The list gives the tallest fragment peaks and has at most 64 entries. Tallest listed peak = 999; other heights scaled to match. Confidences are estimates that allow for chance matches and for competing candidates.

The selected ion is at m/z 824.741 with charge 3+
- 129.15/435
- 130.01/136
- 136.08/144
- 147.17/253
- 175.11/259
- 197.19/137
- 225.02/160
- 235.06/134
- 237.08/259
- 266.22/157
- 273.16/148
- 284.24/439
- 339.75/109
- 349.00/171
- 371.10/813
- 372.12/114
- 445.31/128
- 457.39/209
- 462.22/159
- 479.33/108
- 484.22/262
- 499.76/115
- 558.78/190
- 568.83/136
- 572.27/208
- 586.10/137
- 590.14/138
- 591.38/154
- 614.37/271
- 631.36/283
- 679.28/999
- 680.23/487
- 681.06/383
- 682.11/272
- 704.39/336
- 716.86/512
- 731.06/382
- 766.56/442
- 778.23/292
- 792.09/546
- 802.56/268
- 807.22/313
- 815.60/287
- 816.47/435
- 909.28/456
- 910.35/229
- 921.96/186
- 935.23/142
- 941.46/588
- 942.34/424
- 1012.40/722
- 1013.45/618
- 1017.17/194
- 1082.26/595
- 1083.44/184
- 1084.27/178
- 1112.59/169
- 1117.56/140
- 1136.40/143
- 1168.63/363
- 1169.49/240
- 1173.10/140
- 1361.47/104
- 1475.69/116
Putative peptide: NWRDKEATDGMGVAYVPNHIAK
Confidence: 99%
Other candidates: none
Mods: none
Theoretical neutral mass: 2471.2016 Da
Bond coverage: 10 of 21
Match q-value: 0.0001
Fragment assignments:
- 129.15: y1-H2O+
- 136.08: immonium Y
- 147.17: y1+
- 273.16: a2+
- 457.39: b3+
- 558.78: b9++
- 572.27: b4+
- 679.28: y6+
- 680.23: y6+ isotope
- 731.06: b13++
- 766.56: b14++
- 778.23: y7+
- 941.46: y8+
- 942.34: y8+ isotope
- 1012.40: y9+
- 1168.63: y11+
- 1169.49: y11+ isotope
- 1361.47: b12+

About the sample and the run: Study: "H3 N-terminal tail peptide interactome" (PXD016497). Sample origin: Xenopus laevis. The sample: material: egg extract; extract: biotinylated H3.3 N-terminal tail peptide pull-down, streptavidin beads. Proteolysis was carried out with trypsin. Instrument = Orbitrap Fusion; fragmentation = HCD. MS2 resolution: low (0.5 m/z tolerance).